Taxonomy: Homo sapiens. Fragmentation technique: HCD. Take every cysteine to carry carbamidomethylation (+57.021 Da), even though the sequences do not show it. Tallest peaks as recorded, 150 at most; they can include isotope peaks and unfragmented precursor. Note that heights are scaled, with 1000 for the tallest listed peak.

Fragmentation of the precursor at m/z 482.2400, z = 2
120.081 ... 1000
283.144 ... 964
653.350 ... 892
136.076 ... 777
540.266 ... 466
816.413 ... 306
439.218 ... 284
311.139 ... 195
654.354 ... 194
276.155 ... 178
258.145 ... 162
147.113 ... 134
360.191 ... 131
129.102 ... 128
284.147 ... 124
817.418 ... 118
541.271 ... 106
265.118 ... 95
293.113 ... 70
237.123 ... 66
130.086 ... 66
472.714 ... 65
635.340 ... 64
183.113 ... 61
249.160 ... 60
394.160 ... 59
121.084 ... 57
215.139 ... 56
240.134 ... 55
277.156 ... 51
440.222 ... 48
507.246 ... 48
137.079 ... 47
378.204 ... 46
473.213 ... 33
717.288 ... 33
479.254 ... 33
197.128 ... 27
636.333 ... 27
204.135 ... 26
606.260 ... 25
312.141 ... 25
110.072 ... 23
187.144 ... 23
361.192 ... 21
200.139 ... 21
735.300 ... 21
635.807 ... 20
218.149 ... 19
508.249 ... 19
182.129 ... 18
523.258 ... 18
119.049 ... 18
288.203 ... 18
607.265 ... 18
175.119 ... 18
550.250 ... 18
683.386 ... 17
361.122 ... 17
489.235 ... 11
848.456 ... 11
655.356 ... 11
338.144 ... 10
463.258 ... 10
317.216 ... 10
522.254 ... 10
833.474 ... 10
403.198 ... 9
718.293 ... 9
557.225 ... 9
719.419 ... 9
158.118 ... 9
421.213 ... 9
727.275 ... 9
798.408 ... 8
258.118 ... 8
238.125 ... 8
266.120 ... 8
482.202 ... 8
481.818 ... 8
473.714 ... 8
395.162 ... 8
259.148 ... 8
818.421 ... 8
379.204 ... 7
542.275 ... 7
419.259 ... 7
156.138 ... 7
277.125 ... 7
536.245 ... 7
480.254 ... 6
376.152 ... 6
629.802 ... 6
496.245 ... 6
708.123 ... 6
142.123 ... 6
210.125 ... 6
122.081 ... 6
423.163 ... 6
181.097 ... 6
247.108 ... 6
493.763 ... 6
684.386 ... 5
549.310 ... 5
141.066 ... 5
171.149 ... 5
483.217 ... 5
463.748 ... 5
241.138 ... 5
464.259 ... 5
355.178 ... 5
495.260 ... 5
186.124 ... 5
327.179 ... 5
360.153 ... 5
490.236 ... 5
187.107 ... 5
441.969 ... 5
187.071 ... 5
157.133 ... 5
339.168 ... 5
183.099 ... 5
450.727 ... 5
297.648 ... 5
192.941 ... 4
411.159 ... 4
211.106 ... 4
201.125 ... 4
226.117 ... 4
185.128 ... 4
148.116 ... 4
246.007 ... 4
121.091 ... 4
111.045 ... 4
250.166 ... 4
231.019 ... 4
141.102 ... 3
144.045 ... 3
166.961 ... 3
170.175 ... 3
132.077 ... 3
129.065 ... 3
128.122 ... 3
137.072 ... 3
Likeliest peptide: FYITYEK (90%)
Molecular formula: C48H66N8O13; Monoisotopic mass: 962.4749 Da; Mass error: -9.8 ppm; Bonds covered: 6 of 6; Neutral mass: 962.465 Da; Order not fixed by the main ion series: none
Assigned peaks: 120.081 immonium F, 121.084 immonium F iso1, 129.102 y1-H2O, 130.086 y1-NH3, 136.076 immonium Y, 137.079 immonium Y iso1, 147.113 y1, 148.116 y1 iso1, 187.144 int(IT-CO), 197.128 int(IT-H2O), 215.139 int(IT), 237.123 int(TY-CO), 238.125 int(TY-CO) iso1, 247.108 int(TY-H2O), 249.160 int(YI-CO), 250.166 int(YI-CO) iso1, 258.145 y2-H2O, 259.148 y2-H2O iso1, 265.118 int(TY), 266.120 int(TY) iso1, 276.155 y2, 277.156 int(YI), 283.144 a2, 284.147 a2 iso1, 293.113 int(YE), 311.139 b2, 312.141 b2 iso1, 327.179 y5++, 360.191 int(YIT-H2O), 361.192 int(YIT-H2O) iso1, 376.152 int(TYE-H2O), 378.204 int(YIT), 379.204 int(YIT) iso1, 394.160 int(TYE), 395.162 int(TYE) iso1, 421.213 y3-H2O, 439.218 y3, 440.222 y3 iso1, 507.246 int(ITYE), 508.249 int(ITYE) iso1, 522.254 y4-H2O, 540.266 y4, 541.271 y4 iso1, 542.275 y4 iso2, 635.340 y5-H2O, 653.350 y5, 654.354 y5 iso1, 655.356 y5 iso2, 798.408 y6-H2O, 816.413 y6, 817.418 y6 iso1, 818.421 y6 iso2